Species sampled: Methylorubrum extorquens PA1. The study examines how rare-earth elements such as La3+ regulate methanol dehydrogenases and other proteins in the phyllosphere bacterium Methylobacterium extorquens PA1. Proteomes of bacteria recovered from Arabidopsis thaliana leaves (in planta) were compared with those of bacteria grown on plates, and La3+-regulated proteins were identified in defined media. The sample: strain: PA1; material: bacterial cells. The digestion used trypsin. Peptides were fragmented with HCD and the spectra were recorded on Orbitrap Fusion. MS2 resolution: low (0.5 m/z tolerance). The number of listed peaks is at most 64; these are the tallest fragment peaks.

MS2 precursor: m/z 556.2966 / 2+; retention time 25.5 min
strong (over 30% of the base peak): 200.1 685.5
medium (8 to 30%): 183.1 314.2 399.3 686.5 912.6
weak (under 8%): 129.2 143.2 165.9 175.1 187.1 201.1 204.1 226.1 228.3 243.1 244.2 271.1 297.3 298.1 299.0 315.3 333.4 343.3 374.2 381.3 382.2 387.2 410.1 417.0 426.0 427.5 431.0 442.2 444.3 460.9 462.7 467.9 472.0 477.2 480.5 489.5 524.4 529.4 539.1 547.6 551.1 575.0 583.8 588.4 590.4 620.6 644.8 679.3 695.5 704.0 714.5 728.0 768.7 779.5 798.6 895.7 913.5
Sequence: AQNIPVDQAR 99%
Chemical formula: C46H78N16O16 | Theoretical neutral mass: 1110.5782 Da | Error: +0.4 ppm | Measured neutral mass: 1110.579 Da | Residues the ladder does not order: A1-Q2, V6-R10
Ions assigned: 183.1: b2-17 | 200.1: b2 | 228.3: y2-18 | 297.3: b3-17 | 314.2: b3 | 343.3: y6^2+ | 399.3: a4 | 427.5: b4 | 524.4: b5 | 685.5: y6 | 686.5: y6 M+1 | 798.6: y7 | 912.6: y8 | 913.5: y8 M+1